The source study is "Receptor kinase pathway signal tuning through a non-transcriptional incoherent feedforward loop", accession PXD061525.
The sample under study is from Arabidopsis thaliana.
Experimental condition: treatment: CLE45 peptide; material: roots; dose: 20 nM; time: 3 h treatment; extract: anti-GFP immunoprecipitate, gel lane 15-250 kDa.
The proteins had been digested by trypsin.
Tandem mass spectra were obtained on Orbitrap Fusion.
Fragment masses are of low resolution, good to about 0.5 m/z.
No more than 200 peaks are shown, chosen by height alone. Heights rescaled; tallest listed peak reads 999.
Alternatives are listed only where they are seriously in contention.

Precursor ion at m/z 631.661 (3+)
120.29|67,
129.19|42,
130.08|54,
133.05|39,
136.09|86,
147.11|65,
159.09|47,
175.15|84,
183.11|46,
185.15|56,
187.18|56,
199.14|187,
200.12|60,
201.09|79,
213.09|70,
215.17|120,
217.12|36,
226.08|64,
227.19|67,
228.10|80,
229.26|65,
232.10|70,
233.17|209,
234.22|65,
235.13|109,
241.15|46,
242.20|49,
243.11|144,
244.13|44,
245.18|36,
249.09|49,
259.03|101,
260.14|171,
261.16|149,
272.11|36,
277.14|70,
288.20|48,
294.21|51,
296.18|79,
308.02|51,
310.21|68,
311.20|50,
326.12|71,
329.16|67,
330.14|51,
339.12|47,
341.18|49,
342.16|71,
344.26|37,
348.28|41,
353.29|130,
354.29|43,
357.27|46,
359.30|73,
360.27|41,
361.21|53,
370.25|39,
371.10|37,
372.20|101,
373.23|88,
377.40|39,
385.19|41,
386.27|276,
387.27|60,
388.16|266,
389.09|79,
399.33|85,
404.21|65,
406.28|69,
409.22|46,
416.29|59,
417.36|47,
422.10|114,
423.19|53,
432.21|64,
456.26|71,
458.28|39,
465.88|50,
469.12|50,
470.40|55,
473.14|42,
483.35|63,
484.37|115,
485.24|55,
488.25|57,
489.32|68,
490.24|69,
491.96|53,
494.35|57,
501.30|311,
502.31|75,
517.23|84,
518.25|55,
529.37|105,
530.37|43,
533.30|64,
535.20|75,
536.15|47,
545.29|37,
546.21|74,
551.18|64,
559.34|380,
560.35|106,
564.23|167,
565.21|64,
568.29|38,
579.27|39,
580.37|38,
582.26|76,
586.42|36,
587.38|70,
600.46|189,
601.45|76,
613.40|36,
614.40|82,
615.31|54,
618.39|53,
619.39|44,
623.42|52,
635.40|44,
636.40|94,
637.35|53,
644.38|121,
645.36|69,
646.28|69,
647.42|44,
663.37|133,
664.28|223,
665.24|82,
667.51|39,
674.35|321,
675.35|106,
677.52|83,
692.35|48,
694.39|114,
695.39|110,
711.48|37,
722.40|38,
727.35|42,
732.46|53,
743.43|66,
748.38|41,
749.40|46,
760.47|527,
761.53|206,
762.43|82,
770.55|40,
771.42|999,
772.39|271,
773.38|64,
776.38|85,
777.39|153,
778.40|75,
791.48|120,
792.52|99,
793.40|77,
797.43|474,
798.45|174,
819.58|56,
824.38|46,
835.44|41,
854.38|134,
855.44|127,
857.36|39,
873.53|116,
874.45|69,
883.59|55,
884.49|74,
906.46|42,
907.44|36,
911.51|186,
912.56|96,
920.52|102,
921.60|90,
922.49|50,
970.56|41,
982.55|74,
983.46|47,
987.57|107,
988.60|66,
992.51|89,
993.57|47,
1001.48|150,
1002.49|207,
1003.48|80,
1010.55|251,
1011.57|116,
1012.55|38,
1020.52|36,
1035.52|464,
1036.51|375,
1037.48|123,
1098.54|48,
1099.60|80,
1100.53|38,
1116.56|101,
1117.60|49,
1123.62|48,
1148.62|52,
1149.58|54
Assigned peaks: 760.47 y6; 501.30 y4 or b4; 664.28 b5; 1002.49 b8-H2O; 600.46 y5; 260.14 y2; 777.39 b6; 243.11 b2; 215.17 a2; 873.53 y7; 484.37 y4-NH3; 987.57 y8; 1116.56 y9 or b9-NH3; 372.20 b3; 136.09 imm Y; 665.24 b5 isotope; 1003.48 b8-H2O isotope; 601.45 y5 isotope; 778.40 b6 isotope; 874.45 y7 isotope; 988.60 y8 isotope; 147.11 y1; 906.46 b7; 1020.52 b8
Assignment: LEEEYIENIC[Carbamidomethyl]VQILK - secure
Formula: C84H137N19O28S | Calculated monoisotopic mass: 1891.9601 Da | Matched intensity: 17% | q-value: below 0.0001 | Neutral mass: 1891.961 Da | Stretches of unproven order: L1-E2, E4-Y5, V11-I13